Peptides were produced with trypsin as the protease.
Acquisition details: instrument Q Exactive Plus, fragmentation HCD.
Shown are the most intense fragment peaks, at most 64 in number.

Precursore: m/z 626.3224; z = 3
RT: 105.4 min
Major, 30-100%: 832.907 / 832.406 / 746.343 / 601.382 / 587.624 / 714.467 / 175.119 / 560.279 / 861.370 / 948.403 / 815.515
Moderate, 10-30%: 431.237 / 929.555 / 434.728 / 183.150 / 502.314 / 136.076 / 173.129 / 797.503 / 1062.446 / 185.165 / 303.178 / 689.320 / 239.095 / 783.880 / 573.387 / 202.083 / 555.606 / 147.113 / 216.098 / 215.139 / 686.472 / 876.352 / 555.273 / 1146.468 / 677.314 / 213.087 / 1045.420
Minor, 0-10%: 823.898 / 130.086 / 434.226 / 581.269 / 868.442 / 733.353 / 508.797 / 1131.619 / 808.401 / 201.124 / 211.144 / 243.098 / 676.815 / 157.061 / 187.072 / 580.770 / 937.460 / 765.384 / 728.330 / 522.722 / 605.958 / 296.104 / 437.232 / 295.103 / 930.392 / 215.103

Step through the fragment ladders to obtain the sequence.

The precursor has m/z 626.3224 and charge 3+, which gives a neutral mass of 1875.945 Da.

In the y series, reading runs from the C-terminus and begins at water plus a proton (19.018):
y1 175.119: +156.101 = R
y2 303.178: +128.059 = Q
y3 431.237: +128.059 = Q
y4 560.279: +129.042 = E
y5 689.320: +129.041 = E
y6 746.343: +57.023 = G
y7 861.370: +115.027 = D
y8 948.403: +87.033 = S
y9 1062.446: +114.043 = N
Last y ion to MH+: 814.51 = an unresolved gap

b series, read from the N-terminus, starting from a proton (1.007):
b ion 502.314: +501.307 = an unresolved gap
b ion 601.382: +99.068 = V
b ion 714.467: +113.085 = L/I
b ion 815.515: +101.048 = T
b ion 929.555: +114.040 = N
b ion 1131.619: +202.064 = possibly A + M, or D + S

So far the sequence reads (501.307 Da)VLTNSDGEEQQR, with masses in place of the unread parts. Any L could be I.

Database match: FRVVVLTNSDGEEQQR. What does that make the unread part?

501.307 = FRVV (calculated 501.306)
Its calculated mass is 1875.944 Da, and the precursor gives 1875.945.

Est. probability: 0.99
Explained peaks: 746.343 (y6+) | 601.382 (b5+) | 714.467 (b6+) | 175.119 (y1+) | 560.279 (y4+) | 861.370 (y7+) | 948.403 (y8+) | 815.515 (b7+) | 431.237 (y3+) | 929.555 (b8+) | 502.314 (b4+) | 797.503 (b7-H2O+) | 1062.446 (y9+) | 303.178 (y2+) | 689.320 (y5+) | 573.387 (a5+) | 202.083 (internal NS) | 216.098 (internal TN) | 215.139 (internal LT) | 686.472 (a6+) | 1146.468 (y10-NH3+) | 1045.420 (y9-NH3+) | 508.797 (b9++) | 1131.619 (b10+) | 187.072 (internal GE) | 728.330 (y6-H2O+) | 522.722 (y9-H2O++) | 930.392 (y8-H2O+)